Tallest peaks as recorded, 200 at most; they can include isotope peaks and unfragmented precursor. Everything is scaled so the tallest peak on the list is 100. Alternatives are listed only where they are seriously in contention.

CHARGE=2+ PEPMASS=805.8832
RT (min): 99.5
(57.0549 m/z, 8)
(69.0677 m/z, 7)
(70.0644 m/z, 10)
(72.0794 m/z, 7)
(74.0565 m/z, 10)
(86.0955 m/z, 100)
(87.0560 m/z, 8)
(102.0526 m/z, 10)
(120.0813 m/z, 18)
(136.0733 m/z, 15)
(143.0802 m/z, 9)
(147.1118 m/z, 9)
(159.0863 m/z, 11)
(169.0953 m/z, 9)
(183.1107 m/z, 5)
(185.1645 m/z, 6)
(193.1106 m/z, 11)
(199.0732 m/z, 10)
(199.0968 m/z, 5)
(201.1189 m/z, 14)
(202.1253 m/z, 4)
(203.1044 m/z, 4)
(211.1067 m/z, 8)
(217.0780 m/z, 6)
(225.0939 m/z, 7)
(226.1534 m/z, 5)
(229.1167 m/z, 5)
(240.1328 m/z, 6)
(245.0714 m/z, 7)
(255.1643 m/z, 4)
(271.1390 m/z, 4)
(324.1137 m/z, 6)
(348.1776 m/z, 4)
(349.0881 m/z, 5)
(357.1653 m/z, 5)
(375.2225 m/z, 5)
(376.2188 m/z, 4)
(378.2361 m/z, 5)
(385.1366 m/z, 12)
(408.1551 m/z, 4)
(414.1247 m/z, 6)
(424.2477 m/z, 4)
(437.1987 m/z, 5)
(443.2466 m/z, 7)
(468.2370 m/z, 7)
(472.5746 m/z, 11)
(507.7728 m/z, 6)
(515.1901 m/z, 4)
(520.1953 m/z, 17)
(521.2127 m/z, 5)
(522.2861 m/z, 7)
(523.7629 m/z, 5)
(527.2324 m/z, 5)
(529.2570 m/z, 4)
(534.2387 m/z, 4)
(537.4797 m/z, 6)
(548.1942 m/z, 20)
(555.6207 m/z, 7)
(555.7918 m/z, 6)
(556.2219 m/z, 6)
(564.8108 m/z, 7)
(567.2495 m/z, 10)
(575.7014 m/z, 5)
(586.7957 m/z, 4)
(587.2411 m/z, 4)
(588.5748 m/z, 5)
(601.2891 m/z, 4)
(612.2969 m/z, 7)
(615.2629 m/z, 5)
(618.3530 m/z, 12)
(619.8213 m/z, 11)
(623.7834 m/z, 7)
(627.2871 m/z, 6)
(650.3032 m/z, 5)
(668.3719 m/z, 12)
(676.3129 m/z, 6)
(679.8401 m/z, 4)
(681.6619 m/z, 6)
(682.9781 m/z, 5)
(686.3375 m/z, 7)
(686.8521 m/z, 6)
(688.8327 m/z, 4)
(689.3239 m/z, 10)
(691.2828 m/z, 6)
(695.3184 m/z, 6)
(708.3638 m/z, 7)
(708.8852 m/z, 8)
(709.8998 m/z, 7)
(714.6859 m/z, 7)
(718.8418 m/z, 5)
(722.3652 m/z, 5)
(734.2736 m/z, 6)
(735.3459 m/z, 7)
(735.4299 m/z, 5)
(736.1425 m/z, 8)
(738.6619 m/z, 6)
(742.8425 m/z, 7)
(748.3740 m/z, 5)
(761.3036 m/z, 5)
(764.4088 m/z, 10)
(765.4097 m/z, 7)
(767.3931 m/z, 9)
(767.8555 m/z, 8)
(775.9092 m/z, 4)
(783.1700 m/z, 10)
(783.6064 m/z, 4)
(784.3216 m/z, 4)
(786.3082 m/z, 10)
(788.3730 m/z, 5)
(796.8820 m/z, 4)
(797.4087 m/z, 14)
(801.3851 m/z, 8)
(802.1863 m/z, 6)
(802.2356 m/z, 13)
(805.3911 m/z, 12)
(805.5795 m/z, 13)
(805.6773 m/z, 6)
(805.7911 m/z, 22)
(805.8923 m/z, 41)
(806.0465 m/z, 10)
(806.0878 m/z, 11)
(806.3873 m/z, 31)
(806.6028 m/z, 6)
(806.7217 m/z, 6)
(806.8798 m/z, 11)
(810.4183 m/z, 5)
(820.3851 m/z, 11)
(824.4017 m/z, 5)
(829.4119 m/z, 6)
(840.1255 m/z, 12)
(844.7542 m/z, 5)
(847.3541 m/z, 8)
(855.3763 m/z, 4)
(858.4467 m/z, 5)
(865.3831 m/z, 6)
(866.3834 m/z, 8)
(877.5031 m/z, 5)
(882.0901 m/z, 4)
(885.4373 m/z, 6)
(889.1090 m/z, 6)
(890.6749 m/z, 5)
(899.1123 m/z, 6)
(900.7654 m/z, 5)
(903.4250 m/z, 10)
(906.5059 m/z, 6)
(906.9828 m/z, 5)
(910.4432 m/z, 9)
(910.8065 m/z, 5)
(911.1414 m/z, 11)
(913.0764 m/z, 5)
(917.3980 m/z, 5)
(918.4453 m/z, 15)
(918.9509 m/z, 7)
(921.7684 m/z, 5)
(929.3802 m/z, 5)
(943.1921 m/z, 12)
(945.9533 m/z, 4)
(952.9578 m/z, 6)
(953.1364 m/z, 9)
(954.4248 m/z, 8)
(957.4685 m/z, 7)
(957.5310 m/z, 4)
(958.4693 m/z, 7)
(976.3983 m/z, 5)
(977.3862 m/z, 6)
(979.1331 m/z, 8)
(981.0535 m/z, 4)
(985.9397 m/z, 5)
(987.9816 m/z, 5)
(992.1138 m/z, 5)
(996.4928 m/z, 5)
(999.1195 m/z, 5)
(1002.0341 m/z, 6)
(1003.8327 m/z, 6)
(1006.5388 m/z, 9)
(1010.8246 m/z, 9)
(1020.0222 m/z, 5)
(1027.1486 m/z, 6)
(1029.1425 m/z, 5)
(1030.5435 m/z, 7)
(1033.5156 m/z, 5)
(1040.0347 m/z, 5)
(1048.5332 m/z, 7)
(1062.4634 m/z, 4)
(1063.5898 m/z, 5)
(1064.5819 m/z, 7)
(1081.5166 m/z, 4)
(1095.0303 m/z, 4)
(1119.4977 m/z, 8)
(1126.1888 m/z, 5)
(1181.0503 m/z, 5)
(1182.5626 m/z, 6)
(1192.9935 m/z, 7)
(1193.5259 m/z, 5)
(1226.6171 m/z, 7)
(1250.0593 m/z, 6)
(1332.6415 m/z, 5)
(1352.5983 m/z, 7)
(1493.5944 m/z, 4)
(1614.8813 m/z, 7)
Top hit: DPDGYWIEIFDLK
How sure: 0.90
Other possibilities: n/a
Modified residues: none
Chemical formula: C77H107N15O23
Calculated mass: 1609.7664 Da
Precursor error: -9.0 ppm
Bond coverage: 9 of 12
Protein match: Lactoylglutathione lyase (L484_020618, W9SXH6)
Position in protein: 214-226
Measured neutral mass: 1609.752 Da
Order taken from the database: P2-G4, D11-L12
What each peak is: 147.1118 y1, 375.2225 y3, 522.2861 y4, 764.4088 y6, 877.5031 y7, 748.3740 y12(2+), 385.1366 b4, 548.1942 b5, 734.2736 b6, 847.3541 b7, 976.3983 b8, 618.3530 y5-NH3, 796.8820 parent-H2O(2+), 70.0644 immonium P, 86.0955 immonium L/I, 102.0526 immonium E, 120.0813 immonium F, 136.0733 immonium Y, 765.4097 y6 M+1

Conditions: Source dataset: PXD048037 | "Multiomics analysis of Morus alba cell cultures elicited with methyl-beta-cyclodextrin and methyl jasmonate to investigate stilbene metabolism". The biological material was derived from Morus alba. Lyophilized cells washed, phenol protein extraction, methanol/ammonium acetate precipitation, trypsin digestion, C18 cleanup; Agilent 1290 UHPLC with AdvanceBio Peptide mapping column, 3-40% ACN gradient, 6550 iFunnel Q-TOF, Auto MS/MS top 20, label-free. Recorded for this sample: material: suspension culture cells; extract: total protein, phenol extraction, tryptic digest. For digestion, trypsin was used. Data were collected with CID fragmentation on 6550 iFunnel Q-TOF LC/MS.